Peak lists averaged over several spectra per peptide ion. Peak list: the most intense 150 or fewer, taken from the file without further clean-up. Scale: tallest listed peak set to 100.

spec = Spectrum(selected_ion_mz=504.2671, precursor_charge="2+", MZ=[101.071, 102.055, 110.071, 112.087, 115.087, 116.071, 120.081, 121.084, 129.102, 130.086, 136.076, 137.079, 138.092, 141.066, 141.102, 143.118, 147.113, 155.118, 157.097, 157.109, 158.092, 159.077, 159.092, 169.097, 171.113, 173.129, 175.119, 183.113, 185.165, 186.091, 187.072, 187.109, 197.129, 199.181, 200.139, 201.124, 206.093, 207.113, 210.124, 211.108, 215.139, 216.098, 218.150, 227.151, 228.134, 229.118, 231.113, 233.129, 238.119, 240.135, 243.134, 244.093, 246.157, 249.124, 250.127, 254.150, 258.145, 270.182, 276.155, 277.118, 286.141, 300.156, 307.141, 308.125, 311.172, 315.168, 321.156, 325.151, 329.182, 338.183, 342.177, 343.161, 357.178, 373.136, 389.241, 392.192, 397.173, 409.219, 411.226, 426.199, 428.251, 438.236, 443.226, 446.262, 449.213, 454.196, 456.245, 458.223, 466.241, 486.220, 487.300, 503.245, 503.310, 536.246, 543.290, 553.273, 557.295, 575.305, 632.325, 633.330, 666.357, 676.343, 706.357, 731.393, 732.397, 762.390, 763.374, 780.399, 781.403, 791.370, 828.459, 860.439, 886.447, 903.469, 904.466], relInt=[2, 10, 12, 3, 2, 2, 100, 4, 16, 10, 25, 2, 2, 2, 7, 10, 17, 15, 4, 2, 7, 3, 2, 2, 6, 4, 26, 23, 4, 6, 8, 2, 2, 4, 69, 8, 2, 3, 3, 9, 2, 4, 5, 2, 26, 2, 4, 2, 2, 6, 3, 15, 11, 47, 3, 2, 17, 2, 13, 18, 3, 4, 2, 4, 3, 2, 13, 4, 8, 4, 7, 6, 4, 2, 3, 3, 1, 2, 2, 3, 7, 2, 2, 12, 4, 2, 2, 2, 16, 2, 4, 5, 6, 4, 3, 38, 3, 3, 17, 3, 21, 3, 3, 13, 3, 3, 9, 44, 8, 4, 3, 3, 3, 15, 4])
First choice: NLNLSGAYR (99%)
Mods: none
Molecular formula: C43H70N14O14
Calculated mass: 1006.5196 Da
Share of listed intensity explained: 40%
Peaks accounted for:
112.087 → immonium R-NH3
136.076 → immonium Y
137.079 → immonium Y iso1
157.109 → y1-H2O
158.092 → y1-NH3
175.119 → y1
200.139 → a2
210.124 → b2-H2O
211.108 → b2-NH3
216.098 → int(SGA)
228.134 → b2
240.135 → int(LSG-H2O)
258.145 → int(LSG)
315.168 → int(NLS)
321.156 → y2-NH3
325.151 → b3-NH3
329.182 → int(LSGA)
338.183 → y2
342.177 → b3
392.192 → y3-NH3
409.219 → y3
428.251 → int(LNLS)
438.236 → b4-NH3
449.213 → y4-NH3
466.241 → y4
536.246 → y5-NH3
553.273 → y5
666.357 → y6
762.390 → y7-H2O
763.374 → y7-NH3
780.399 → y7
781.403 → y7 iso1

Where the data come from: Sample: Escherichia coli. These are HCD spectra.